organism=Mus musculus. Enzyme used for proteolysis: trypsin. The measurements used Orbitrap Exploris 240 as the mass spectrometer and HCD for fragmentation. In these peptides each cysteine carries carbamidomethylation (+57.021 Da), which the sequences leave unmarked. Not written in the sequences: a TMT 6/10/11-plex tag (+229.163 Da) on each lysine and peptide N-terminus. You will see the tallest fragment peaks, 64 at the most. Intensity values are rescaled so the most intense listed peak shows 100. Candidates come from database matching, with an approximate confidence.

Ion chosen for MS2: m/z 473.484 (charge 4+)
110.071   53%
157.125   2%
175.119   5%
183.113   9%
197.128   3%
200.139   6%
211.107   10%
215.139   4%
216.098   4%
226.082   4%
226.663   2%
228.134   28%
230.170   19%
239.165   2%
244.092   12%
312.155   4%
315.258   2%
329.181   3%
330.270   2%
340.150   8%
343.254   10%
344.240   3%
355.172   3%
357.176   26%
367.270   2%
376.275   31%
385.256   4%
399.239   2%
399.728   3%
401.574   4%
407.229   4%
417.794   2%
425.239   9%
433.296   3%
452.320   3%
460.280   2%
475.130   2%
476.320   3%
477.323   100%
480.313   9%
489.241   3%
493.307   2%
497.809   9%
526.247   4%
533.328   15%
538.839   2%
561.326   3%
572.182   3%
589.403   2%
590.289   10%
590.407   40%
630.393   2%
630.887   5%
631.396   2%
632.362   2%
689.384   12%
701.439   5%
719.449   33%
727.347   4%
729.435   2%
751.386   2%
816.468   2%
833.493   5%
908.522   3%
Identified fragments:
175.119  y1 +R
489.241  y4 +ANE
590.289  y5 +T
727.347  y6 +H
343.254  b1 +L
480.313  b2 +H
526.247  b7 2+
355.172  y6-H2O 2+
315.258  a1
452.320  a2
110.071  Imm-H
230.170  cleaved tag
Proposed sequence: LHPN[Deamidated]DEDIHTANER
Certainty: fair, 70%
Observed mass: 1889.907 Da